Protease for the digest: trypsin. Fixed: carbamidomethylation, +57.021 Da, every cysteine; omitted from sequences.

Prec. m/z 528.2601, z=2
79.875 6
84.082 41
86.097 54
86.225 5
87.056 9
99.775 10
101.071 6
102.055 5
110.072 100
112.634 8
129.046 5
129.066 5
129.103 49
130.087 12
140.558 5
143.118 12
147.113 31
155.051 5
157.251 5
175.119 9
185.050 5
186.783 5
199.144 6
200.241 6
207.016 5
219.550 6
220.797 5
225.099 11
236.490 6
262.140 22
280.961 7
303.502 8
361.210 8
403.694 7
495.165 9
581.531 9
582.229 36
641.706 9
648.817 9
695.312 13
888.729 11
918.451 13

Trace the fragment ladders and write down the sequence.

The precursor sits at m/z 528.2601 with charge 2+, so the neutral mass is 1054.506 Da.

The y ladder begins at 19.018 (water plus a proton) and is read from the C-terminus:
y1 147.113: +128.095 = K
y2 262.140: +115.027 = D
y3 361.210: +99.070 = V
y ion 918.451: +557.241 = a gap of unknown composition
From the final y ion to the whole peptide (MH+): 137.06 = H

b series | from N-terminus | start H+ (1.007):
b2 225.099: +224.092 = a gap, perhaps H + S
b ion 582.229: +357.130 = a gap of unknown composition
b ion 695.312: +113.083 = L/I
Gap from the last b ion to MH+ - H2O: 342.19 = a gap, perhaps R + W

b 225.099 plus y 918.451 differs from the neutral mass plus two protons by 87.03 = S

So far the sequence reads HS[gap 357.130]LVDK, with masses in place of the unread parts. L = Leu or Ile.

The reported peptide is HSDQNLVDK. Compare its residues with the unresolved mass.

357.130: DQN, 357.128 by calculation
Peptide mass: 1054.504 Da (calculated).

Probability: 99%
Assigned peaks:
mz,ion
84.082,K-17 immonium
86.097,L/I immonium
87.056,N immonium
101.071,Q immonium
110.072,H immonium
129.103,y1-18
130.087,y1-17
147.113,y1
225.099,b2
262.140,y2
361.210,y3
582.229,b5
695.312,b6
918.451,y8